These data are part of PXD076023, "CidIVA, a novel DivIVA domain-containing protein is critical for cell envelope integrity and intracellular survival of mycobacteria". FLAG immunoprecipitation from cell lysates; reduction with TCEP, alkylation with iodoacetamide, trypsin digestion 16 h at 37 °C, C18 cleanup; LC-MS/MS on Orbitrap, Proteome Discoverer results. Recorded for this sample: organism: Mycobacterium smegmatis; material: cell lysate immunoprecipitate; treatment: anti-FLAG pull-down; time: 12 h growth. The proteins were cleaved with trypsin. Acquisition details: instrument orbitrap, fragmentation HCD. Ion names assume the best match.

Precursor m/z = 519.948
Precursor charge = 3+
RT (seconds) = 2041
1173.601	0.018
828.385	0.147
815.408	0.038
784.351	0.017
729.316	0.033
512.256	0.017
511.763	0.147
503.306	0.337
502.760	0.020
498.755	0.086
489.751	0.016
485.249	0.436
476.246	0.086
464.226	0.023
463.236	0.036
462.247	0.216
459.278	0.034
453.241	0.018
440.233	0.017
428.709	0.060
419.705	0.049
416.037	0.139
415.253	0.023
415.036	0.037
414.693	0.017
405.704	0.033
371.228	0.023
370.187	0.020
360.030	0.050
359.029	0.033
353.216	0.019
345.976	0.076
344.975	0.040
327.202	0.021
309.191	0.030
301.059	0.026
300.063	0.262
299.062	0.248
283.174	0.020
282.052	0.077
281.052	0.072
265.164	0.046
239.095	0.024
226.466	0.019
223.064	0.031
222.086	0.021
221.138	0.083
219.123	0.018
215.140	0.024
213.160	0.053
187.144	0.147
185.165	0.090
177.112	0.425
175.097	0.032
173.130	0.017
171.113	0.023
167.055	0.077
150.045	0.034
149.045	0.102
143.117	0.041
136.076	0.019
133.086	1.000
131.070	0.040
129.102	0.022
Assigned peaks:
  815.408 y7
  1173.601 y11
  215.140 b2 +TI
  129.102 y1-H2O
  187.144 a2
Best candidate: TIAVTGSIATDHLMK (60%) / other (40%)
Precursor neutral mass: 1556.822 Da